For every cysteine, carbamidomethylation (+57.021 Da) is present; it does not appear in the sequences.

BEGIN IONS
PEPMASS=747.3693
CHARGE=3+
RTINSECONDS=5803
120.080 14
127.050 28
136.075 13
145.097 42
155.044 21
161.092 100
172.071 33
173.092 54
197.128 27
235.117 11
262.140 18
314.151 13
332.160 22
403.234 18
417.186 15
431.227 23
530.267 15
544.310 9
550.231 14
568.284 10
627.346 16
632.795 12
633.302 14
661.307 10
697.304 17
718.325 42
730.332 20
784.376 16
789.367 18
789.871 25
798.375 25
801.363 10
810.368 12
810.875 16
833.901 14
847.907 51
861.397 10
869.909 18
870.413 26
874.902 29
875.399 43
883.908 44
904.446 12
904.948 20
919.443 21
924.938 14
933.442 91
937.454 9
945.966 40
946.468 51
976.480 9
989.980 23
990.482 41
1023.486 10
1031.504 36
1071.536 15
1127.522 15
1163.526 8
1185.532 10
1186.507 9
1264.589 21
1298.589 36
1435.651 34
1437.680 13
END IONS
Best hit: GNPGSHFCGGTLIHPSFVLTAA, confident, 99%
Modifications: only the fixed ones; Precursor error: +0.7 ppm; Explained intensity: 57%; Bonds covered: 10 of 21; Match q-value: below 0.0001; Source protein: Myeloblastin (PRTN3, P24158); Taxon: Homo sapiens; Observed mass: 2239.086 Da
Ion assignments: {"120.08": "imm F", "145.10": "internal-TA-CO", "155.04": "b2-NH3", "161.09": "y2", "172.07": "b2", "173.09": "internal-TA", "235.12": "internal-HP", "262.14": "y3", "314.15": "internal-PSF-H2O", "332.16": "internal-PSF", "431.23": "internal-PSFV", "544.31": "internal-PSFVL", "550.23": "b6", "697.30": "b7", "718.33": "b14++", "801.36": "b16-H2O++", "810.37": "b16++", "810.88": "b16++ M+1", "874.90": "b17-H2O++", "875.40": "b17-NH3++", "883.91": "b17++", "924.94": "b18-NH3++", "933.44": "b18++", "989.98": "b19++", "990.48": "b19++ M+1", "1031.50": "b20-H2O++", "1298.59": "b13", "1435.65": "b14"}

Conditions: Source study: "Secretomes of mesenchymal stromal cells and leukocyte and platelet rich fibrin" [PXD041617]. The sample was obtained from Homo sapiens. Recorded for this sample: material: L-PRF conditioned medium; extract: conditioned medium, 3 kDa ultrafiltration. The digesting enzyme was trypsin. MS/MS on LTQ Orbitrap Elite, fragmentation by HCD.